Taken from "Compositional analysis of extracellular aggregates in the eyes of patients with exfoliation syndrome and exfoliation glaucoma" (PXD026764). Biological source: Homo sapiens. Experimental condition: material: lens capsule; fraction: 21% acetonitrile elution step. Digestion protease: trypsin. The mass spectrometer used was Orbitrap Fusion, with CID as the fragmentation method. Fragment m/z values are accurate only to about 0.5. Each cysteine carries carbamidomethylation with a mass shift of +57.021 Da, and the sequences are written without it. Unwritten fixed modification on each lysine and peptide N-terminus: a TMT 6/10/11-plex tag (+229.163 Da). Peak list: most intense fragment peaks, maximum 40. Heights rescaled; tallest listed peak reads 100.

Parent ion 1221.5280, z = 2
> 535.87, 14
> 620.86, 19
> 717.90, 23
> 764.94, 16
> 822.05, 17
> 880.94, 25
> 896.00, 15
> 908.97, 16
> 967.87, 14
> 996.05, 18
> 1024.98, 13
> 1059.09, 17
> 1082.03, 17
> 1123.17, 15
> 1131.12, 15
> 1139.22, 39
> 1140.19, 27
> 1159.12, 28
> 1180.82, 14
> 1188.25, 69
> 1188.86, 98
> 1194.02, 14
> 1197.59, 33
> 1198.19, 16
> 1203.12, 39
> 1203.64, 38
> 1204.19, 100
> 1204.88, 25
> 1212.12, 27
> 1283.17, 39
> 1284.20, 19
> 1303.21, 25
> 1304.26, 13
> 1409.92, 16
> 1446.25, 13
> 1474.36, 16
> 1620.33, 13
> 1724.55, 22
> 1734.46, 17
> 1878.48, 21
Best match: GGGYGSGGSSYGSGGGSYGSGGGGGGGR (near certain, 99%)
Elemental formula: C95[13C]4H145N32[15N]O40 | Calculated monoisotopic mass: 2441.0431 Da | Mass error: -0.7 ppm | Intensity explained: 58% | Bond coverage: 14 of 27 | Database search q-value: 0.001 | Taxon: Homo sapiens | Observed mass: 2441.041 Da
Fragment ions:
* 717.90 = y10
* 880.94 = y11 +Y
* 1024.98 = y13 +GS
* 1082.03 = y14 +G
* 1139.22 = y15 +G
* 1283.17 = y17 +GS
* 1446.25 = y18 +Y
* 1620.33 = y20 +SS
* 1734.46 = y22 +GG
* 1878.48 = y24 +GS
* 620.86 = b5
* 764.94 = b7 +SG
* 822.05 = b8 +G
* 908.97 = b9 +S
* 996.05 = b10 +S
* 1159.12 = b11 +Y
* 1303.21 = b13 +GS
* 1474.36 = b16 +GGG
* 1724.55 = b18 +SY
* 1198.19 = b12-H2O
* 535.87 = a4
* 1131.12 = a11
* 1188.25 = a12
* 1212.12 = precursor-H2O^2
* 1140.19 = y15+i
* 1284.20 = y17+i
* 1304.26 = b13+i